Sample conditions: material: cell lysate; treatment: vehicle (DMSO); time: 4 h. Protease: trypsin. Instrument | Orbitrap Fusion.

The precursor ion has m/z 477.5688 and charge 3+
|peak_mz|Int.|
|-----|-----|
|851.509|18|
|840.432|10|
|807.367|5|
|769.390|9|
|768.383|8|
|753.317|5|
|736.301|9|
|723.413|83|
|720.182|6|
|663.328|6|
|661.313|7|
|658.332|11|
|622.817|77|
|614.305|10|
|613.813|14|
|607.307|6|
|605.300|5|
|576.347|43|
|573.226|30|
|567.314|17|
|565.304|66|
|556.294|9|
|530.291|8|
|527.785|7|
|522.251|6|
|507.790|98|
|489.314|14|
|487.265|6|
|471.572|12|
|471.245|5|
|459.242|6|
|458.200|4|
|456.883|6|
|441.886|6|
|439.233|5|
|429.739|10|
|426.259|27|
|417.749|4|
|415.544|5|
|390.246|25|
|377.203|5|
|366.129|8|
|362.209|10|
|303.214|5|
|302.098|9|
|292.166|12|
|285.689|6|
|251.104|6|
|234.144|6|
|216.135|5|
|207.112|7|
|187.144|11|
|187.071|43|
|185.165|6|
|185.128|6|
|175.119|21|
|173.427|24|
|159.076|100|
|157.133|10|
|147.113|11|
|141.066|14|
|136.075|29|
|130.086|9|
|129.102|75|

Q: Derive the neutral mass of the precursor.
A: 1429.685 Da, which is the difference m/z − 1.00728 multiplied by 3.

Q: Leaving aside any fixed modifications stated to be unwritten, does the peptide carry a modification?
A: No reportable modification.

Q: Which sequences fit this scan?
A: DADDYKFSVSKR (prob. 99%)

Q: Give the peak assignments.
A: 175.119 [y1+]; 303.214 [y2+]; 390.246 [y3+]; 489.314 [y4+]; 576.347 [y5+]; 723.413 [y6+]; 362.209 [y6++]; 851.509 [y7+]; 426.259 [y7++]; 507.790 [y8++]; 565.304 [y9++]; 377.203 [y9+++]; 622.817 [y10++]; 415.544 [y10+++]; 658.332 [y11++]; 187.071 [b2+]; 302.098 [b3+]; 417.749 [y7-NH3++]; 556.294 [y9-H2O++]; 613.813 [y10-H2O++]; 614.305 [y10-NH3++]; 159.076 [a2+]; 216.135 [internal-SK]; 292.166 [internal-YK]; 439.233 [internal-YKF]; 136.075 [immonium Y]